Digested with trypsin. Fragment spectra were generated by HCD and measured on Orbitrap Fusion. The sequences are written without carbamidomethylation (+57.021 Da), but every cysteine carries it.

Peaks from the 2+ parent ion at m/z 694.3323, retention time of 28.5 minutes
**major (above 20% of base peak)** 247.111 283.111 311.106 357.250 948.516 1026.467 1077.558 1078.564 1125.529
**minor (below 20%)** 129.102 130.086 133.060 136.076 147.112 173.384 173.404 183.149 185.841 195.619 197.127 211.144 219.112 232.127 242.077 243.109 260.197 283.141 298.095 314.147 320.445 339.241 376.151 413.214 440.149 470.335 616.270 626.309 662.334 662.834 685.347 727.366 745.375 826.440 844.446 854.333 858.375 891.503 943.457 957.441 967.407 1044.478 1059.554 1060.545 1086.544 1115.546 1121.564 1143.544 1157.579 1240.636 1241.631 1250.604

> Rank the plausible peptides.
M(+15.99)YEGGNSYIPLK (confidence 99%)

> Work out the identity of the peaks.
129.102 y1-H2O
130.086 y1-NH3
136.076 imm Y
147.112 y1
183.149 IP-CO internal
211.144 IP internal
260.197 y2
283.111 a2
311.106 b2
339.241 y3-H2O
357.250 y3
376.151 b3-CH4SO
440.149 b3
470.335 y4
662.334 parent-CH4SO(2+)
662.834 parent-CH4SO(2+) iso1
854.333 b8-CH4SO
948.516 y9
1059.554 y10-H2O
1077.558 y10
1078.564 y10 iso1

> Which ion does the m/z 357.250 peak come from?
m/z 357.250 is assigned as y3, that is, the last 3 residues (PLK), charge 1+.

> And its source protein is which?
Protein translocase subunit SecY (secY, A0A0D8FYR4), residues 255 to 266.

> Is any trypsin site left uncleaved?
Count: 0.

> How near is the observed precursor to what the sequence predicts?
With a calculated m/z of 694.3318, the error comes to +0.8 ppm.